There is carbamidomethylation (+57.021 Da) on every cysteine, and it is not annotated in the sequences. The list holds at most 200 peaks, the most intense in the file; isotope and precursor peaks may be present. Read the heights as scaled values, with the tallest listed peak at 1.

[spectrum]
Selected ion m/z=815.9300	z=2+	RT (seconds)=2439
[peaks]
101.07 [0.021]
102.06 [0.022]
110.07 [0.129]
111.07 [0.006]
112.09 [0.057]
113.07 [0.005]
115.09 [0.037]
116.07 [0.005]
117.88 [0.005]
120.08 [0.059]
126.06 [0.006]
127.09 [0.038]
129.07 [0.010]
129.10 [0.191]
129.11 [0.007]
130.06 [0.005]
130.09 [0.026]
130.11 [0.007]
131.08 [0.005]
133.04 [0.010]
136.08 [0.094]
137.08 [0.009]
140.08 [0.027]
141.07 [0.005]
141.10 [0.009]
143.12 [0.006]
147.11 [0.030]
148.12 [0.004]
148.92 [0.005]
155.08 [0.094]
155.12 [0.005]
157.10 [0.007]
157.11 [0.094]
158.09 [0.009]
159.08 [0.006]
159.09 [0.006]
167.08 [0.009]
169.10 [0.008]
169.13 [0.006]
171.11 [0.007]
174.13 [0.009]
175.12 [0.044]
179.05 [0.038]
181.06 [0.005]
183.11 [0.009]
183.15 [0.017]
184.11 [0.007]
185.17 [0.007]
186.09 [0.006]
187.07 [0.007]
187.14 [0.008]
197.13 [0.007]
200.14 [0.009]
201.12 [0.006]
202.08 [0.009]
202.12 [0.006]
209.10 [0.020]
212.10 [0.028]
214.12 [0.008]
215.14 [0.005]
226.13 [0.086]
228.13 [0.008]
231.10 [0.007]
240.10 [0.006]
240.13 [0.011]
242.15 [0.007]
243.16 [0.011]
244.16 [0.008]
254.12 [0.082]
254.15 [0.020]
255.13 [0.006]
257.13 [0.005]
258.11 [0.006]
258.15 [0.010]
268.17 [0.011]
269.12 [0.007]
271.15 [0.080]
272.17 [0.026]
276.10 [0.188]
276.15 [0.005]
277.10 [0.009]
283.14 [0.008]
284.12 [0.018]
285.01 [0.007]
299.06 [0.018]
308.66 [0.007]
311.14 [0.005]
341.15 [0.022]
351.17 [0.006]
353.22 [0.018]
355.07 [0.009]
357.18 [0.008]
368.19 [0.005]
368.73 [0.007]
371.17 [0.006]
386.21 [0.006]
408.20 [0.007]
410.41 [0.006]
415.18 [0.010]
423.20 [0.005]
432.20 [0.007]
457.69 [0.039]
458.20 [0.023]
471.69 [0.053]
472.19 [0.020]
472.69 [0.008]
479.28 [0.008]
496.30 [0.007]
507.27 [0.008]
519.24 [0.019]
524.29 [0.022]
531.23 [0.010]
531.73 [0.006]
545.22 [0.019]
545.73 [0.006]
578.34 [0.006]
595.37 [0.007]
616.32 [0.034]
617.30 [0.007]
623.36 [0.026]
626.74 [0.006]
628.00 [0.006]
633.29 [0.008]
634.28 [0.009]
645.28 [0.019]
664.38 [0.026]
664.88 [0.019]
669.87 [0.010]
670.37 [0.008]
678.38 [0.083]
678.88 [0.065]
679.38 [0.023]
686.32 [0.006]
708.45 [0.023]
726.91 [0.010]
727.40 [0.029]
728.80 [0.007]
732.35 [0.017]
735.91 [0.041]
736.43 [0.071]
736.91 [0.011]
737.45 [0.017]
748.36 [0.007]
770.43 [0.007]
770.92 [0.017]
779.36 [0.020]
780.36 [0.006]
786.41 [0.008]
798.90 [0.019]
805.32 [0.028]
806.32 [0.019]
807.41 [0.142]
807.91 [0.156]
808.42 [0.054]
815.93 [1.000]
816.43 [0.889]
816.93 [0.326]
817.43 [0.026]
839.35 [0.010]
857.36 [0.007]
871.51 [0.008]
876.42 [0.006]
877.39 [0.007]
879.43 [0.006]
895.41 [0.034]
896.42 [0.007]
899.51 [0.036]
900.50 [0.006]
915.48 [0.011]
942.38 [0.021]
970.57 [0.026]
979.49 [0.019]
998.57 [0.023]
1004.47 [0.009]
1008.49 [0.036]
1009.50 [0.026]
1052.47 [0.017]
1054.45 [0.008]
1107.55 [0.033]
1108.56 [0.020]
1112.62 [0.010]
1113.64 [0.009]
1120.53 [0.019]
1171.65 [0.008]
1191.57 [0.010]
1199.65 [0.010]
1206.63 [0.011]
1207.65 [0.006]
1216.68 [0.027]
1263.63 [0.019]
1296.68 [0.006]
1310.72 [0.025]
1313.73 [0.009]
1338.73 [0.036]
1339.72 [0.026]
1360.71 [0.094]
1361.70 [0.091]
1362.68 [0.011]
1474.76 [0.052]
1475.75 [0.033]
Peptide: RNPGVVIYVNSRPC (near certain)
Modifications: only the fixed ones
Elemental formula: C70H115N23O20S
Calculated monoisotopic mass: 1629.8409 Da
Backbone bonds with an ion: 12 of 13
Species: Homo sapiens
Annotated peaks: p^2 (815.93); p^2+i (816.43); p^2+2i (816.93); y2 (276.10); p-NH3^2+i (807.91); p-NH3^2 (807.41); y12 (1360.71); Y immonium (136.08); y12+i (1361.70); b12^2 (678.38); b2-NH3 (254.12); b2 (271.15); b12^2+i (678.88); R-NH3 immonium (112.09); p-NH3^2+2i (808.42); y13 (1474.76); y1 (179.05); b8 (899.51); b12-NH3 (1338.73); y8 (1008.49); y7 (895.41); y9 (1107.55); y13+i (1475.75); b6 (623.36); p^2+3i (817.43); y8+i (1009.50); b12^2+2i (679.38); b9 (998.57); b5 (524.29); int. PGV (254.15); y9+i (1108.56); y4 (519.24); int. PGVV (353.22); y6 (732.35); a2 (243.16); y10 (1206.63); C(cam) immonium (133.04); b12-NH3^2 (669.87); b10 (1112.62); b11 (1199.65); b13^2 (726.91); y3-NH3 (415.18); y2+i (277.10); Y immonium+i (137.08); y5 (633.29); a8 (871.51); b12-NH3^2+i (670.37); b5-NH3 (507.27); a11 (1171.65); a1 (129.11); a6 (595.37); y3 (432.20); y7+i (896.42); int. NPG (269.12); b4-NH3 (408.20); a5 (496.30); b7^2 (368.73); y7-H2O (877.39); b2-NH3+i (255.13); int. NPGV (368.19)

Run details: Sample: Homo sapiens. Conditions of this sample: strain: ZR-75-1; material: cultured breast cancer cells; health: breast carcinoma cell line; method: label-free LC-MS/MS, Q Exactive. Fragmentation = HCD.